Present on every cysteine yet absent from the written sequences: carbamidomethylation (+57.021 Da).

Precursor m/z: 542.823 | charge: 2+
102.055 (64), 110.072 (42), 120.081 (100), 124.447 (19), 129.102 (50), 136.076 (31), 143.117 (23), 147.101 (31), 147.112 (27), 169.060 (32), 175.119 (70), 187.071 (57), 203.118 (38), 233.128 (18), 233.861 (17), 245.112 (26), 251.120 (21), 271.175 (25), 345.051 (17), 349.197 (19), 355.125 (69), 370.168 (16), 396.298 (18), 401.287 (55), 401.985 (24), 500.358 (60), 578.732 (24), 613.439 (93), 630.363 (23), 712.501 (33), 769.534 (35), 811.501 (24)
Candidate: EGEGVIVLLR
Estimated probability: 99%
Could also be: none found
PTMs: none
Chemical formula: C48H85N13O15
Monoisotopic mass: 1083.6288 Da
Share of listed intensity explained: 49%
Neutral mass: 1083.631 Da
Residues the ladder does not order: E1-G2
Peaks accounted for: 102.055 a1, 169.060 b2-H2O, 175.119 y1, 187.071 b2, 271.175 y2-NH3, 355.125 b4-H2O, 401.287 y3, 500.358 y4, 613.439 y5, 712.501 y6, 769.534 y7

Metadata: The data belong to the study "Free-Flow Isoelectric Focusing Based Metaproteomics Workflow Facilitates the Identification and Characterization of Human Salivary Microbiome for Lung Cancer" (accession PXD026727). Proteins were cut into peptides with trypsin. Precursors were fragmented using HCD; instrument: Q Exactive Plus.